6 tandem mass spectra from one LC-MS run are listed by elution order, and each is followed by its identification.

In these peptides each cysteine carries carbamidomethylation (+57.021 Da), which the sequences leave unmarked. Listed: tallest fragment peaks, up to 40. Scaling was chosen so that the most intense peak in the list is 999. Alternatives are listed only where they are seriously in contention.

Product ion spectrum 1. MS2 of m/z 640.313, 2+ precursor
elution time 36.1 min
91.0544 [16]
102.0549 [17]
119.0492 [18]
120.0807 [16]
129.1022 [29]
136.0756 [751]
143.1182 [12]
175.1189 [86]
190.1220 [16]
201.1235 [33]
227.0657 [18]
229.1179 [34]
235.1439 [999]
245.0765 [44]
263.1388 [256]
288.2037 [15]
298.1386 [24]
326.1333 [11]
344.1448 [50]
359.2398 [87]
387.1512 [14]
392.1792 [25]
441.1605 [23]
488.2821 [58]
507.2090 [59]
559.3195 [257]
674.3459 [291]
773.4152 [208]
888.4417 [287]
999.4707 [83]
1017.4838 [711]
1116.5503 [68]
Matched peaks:
mz,ion
175.1189,y1 +R
288.2037,y2 +L
359.2398,y3 +A
488.2821,y4 +E
559.3195,y5 +A
674.3459,y6 +D
773.4152,y7 +V
888.4417,y8 +D
1017.4838,y9 +E
1116.5503,y10 +V
263.1388,b2 +YV
392.1792,b3 +E
507.2090,b4 +D
999.4707,y9-H2O
235.1439,a2
201.1235,int(VE-CO)
227.0657,int(ED-H2O)
229.1179,int(VE)
245.0765,int(ED)
326.1333,int(VED-H2O)
344.1448,int(VED)
387.1512,int(DAEA)
102.0549,imm(E)
136.0756,imm(Y)
Candidate: YVEDVDAEALR, probability 99%
PTMs: none
Chemical formula: C55H86N14O21
Cleavages seen: 10 of 10

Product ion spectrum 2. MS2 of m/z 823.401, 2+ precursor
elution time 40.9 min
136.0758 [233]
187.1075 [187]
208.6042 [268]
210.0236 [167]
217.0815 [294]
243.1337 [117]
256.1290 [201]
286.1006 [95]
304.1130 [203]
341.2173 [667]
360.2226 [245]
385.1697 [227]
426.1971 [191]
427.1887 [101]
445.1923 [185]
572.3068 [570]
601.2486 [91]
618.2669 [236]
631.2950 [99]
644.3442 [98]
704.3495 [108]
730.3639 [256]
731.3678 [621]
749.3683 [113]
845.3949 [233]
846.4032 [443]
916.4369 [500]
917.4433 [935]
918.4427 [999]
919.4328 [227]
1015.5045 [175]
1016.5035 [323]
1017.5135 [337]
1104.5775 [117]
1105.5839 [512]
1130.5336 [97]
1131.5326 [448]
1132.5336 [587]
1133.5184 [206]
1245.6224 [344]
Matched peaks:
mz,ion
360.2226,y4
572.3068,y6 +PD
845.3949,y9 +DSA
1015.5045,y11 +VA
1130.5336,y12 +D
187.1075,b2 +VS
631.2950,b6
730.3639,b7 +V
916.4369,b9 +AD
256.1290,b3-H2O
385.1697,b4-H2O
304.1130,int(SSE)
426.1971,int(PDGGV)
445.1923,int(SELD)
Candidate: VSSELDVADSAPDGGVK, probability 99%
PTMs: none
Chemical formula: C68H112N18O29
Cleavages seen: 8 of 16

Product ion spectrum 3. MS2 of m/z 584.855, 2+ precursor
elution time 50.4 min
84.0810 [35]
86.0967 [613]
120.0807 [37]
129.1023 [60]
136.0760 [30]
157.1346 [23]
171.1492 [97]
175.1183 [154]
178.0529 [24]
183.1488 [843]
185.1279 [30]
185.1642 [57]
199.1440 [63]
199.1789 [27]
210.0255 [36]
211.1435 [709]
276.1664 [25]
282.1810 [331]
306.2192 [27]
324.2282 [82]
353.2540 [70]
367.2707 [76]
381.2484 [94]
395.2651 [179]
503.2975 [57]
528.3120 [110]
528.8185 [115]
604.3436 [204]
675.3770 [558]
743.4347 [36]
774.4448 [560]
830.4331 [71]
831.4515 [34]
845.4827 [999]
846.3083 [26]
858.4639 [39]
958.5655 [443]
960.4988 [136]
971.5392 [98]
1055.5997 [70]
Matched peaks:
mz,ion
175.1183,y1 +R
276.1664,y2 +T
503.2975,y4 +NL
604.3436,y5 +T
675.3770,y6 +A
774.4448,y7 +V
845.4827,y8 +A
958.5655,y9 +I
528.3120,y10++ +P
211.1435,b2 +LP
324.2282,b3 +I
395.2651,b4 +A
306.2192,b3-H2O
183.1488,a2
367.2707,a4
157.1346,int(IA-CO)
185.1279,int(IA)
282.1810,int(PIA)
381.2484,int(PIAV)
86.0967,imm(L/I)
528.8185,y10++ iso1
Candidate: LPIAVATNLTR, probability 99%
PTMs: none
Chemical formula: C52H93N15O15
Cleavages seen: 9 of 10

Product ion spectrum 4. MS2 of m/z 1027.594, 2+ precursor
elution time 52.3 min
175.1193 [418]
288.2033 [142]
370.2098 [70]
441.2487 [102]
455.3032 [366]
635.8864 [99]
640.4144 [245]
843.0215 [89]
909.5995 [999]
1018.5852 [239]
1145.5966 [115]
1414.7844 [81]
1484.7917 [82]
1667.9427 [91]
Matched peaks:
mz,ion
175.1193,y1 +R
288.2033,y2 +I
640.4144,y6
909.5995,y8 +LR
635.8864,y11++ +VFD
370.2098,b3 +IQQ
441.2487,b4 +A
1145.5966,b10
1414.7844,b12 +LR
455.3032,y4-NH3
1667.9427,y15-NH3
1018.5852,precursor-H2O++
Candidate: IQQAITEVFDLRPAAIIR, probability 90%
PTMs: none
Chemical formula: C93H156N26O26
Cleavages seen: 7 of 17

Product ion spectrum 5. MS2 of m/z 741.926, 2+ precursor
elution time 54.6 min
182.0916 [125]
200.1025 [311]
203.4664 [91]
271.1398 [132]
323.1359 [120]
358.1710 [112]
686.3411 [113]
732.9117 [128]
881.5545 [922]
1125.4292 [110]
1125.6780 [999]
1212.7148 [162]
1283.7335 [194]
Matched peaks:
mz,ion
881.5545,y9
1125.6780,y11 +PF
1212.7148,y12 +S
1283.7335,y13 +A
200.1025,b2 +QA
271.1398,b3 +A
358.1710,b4 +S
182.0916,b2-H2O
732.9117,precursor-H2O++
Candidate: QAASPFPLLAAIGAR, probability 90%
PTMs: none
Chemical formula: C68H111N19O18
Cleavages seen: 4 of 14

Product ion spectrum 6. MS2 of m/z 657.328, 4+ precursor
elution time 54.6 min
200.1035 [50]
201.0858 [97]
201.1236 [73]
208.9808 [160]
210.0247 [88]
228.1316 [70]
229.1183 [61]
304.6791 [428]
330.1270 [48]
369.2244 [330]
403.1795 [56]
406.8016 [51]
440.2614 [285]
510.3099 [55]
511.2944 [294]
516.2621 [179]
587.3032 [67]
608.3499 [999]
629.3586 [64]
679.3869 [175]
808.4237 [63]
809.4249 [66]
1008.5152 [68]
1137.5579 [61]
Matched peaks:
mz,ion
369.2244,y3 +PPR
440.2614,y4 +A
511.2944,y5 +A
608.3499,y6 +P
304.6791,y6++
679.3869,y7 +A
808.4237,y8 +E
1008.5152,y10 +EA
1137.5579,y11 +E
201.1236,b2 +LS
516.2621,b5 +SEV
629.3586,b6 +I
200.1035,int(QA)
201.0858,int(EA)
229.1183,int(EV)
330.1270,int(EEA)
403.1795,int(SSEV)
Candidate: LSSEVIAAYEQAQVEEAEAPAAPPR, probability 90%
PTMs: none
Chemical formula: C114H180N30O41
Cleavages seen: 11 of 24

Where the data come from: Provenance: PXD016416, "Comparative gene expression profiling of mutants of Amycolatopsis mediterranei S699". The sample is from Amycolatopsis mediterranei S699. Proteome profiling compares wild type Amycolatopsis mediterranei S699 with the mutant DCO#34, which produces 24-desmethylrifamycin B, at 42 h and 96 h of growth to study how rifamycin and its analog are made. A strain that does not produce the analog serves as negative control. Cells lysed in SDS/DTT buffer with heat-freeze cycles and bead beating, acetone/TCA precipitation, trypsin digestion (in-solution or in-gel), nanoLC C18 reversed-phase with data-dependent MS/MS on an Orbitrap. Conditions of this sample: material: cells. Proteins were proteolysed with trypsin. Measured on Q Exactive.